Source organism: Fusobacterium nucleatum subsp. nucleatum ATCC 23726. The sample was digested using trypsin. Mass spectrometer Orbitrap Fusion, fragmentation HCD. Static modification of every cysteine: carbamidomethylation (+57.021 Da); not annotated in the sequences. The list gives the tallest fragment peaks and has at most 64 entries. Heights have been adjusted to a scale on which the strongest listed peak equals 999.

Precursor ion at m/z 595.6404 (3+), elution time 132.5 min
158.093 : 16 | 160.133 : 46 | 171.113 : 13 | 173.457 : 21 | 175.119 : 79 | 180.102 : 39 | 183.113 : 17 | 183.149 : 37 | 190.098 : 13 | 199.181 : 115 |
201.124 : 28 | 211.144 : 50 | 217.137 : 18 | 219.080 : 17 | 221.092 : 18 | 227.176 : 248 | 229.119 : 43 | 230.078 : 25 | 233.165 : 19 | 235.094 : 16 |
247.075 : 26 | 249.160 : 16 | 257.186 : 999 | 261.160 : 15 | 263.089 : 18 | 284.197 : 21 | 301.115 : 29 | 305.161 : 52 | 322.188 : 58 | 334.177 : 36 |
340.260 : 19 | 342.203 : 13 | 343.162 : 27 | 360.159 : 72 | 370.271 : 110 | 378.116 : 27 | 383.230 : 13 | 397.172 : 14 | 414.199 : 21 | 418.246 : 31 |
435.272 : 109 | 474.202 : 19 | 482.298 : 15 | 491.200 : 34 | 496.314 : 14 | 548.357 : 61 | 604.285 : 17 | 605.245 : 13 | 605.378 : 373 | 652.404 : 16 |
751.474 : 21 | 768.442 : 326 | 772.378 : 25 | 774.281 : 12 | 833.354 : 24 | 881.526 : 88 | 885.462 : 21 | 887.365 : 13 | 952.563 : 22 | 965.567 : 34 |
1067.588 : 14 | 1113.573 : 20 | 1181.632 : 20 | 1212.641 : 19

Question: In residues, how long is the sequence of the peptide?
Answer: 15 residues long.

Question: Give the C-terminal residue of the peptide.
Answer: Residue: arginine (R).

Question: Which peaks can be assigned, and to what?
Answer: 175.12 = y1 +R, 322.19 = y2 +F, 435.27 = y3 +L, 548.36 = y4 +I, 605.38 = y5 +G, 768.44 = y6 +Y, 881.53 = y7 +L, 952.56 = y8 +A, 1067.59 = y9 +D, 1181.63 = y10 +N, 229.12 = b2 +LD, 360.16 = b3 +M, 491.20 = b4 +M, 604.29 = b5 +L, 833.35 = b7 +ND, 158.09 = y1-NH3, 305.16 = y2-NH3, 418.25 = y3-NH3, 887.37 = b8-NH3, 201.12 = a2, 284.20 = int(GIL), 301.12 = int(NDA), 334.18 = int(LYG), 343.16 = int(LND), 378.12 = int(DMM), 414.20 = int(LNDA), 474.20 = int(MLND)

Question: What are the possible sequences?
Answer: {"LDMMLNDALYGILFR": "99%"}

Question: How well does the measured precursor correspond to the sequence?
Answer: Referenced to the computed m/z of 595.6406, the error is -0.4 ppm.

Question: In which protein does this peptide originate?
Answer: Lysine 5,6-aminomutase alpha subunit (FN1863, Q8RHX7), residues 254 to 268.

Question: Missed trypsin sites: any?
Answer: None present.